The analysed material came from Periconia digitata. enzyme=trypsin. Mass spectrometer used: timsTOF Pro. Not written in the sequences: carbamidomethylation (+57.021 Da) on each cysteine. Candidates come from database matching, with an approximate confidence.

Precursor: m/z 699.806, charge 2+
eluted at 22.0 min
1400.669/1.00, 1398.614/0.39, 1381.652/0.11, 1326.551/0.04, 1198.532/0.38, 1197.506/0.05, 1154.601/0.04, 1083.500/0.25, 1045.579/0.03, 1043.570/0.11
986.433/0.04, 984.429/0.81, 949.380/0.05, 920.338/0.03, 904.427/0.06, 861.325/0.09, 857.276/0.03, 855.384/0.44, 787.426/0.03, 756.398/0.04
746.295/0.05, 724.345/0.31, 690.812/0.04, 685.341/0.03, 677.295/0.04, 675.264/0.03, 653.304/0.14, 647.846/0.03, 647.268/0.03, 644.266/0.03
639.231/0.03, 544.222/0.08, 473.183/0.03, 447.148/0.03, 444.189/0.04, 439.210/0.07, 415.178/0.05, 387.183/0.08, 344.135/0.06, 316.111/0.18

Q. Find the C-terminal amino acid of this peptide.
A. That is lysine (K).

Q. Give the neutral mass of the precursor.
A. Computed: 1397.597 Da. Method: (m/z − 1.00728) × 2.

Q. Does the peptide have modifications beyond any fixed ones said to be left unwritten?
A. No, there is none to report.

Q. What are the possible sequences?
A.
1. AEDVEMADVEYK 99%

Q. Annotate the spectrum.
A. 316.111 b3, 387.183 a4, 415.178 b4, 439.210 y3, 447.148 int. EMAD, 473.183 int. EDVE, 544.222 b5, 647.268 a6, 653.304 y5, 675.264 b6, 690.812 prec-H2O(2+), 724.345 y6, 746.295 b7, 855.384 y7, 861.325 b8, 984.429 y8, 1083.500 y9, 1198.532 y10